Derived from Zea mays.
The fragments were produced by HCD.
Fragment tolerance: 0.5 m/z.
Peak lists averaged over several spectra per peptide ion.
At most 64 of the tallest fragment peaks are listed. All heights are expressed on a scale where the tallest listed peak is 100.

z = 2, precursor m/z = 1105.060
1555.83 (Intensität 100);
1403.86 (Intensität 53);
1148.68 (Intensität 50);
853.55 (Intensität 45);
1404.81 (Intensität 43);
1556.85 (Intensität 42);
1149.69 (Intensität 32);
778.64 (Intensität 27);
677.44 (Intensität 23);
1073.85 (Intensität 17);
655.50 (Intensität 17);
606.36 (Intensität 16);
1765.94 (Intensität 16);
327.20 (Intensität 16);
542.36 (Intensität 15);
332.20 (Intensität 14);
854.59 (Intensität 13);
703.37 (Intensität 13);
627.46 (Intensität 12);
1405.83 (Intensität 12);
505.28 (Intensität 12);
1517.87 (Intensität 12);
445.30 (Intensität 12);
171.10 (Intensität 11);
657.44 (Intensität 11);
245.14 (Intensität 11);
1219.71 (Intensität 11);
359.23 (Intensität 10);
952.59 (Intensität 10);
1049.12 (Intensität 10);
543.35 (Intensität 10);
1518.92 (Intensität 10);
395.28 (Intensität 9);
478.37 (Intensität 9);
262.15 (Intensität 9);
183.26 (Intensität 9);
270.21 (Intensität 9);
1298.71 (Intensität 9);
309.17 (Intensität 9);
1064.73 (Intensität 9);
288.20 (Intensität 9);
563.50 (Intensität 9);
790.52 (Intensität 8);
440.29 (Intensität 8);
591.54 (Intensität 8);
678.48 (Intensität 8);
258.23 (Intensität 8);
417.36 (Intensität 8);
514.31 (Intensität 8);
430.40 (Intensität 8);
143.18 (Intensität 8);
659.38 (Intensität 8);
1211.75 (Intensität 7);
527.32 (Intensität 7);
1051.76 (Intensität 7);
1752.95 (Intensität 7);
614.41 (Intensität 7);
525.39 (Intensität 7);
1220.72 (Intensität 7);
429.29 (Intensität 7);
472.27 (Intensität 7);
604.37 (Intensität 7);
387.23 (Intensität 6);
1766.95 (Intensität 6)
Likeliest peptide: AVSSISFNPSAPNFLATGSVDK
How sure: 99%
Modifications: none
Chemical formula: C98H153N25O33
Calculated monoisotopic mass: 2208.1063 Da
Explained intensity: 39%
Fragment ions:
y14: 1403.86
y11: 1148.68
y14 iso1: 1404.81
y11 iso1: 1149.69
y7: 677.44
y6: 606.36
b4-H2O: 327.20
y5: 505.28
y15: 1517.87
b2: 171.10
y2-NH3: 245.14
y12: 1219.71
y15 iso1: 1518.92
y2: 262.15
y8: 790.52
b5-H2O: 440.29
y7 iso1: 678.48
b3: 258.23
a2: 143.18
y7-H2O: 659.38
b6-H2O: 527.32
y10: 1051.76
y12 iso1: 1220.72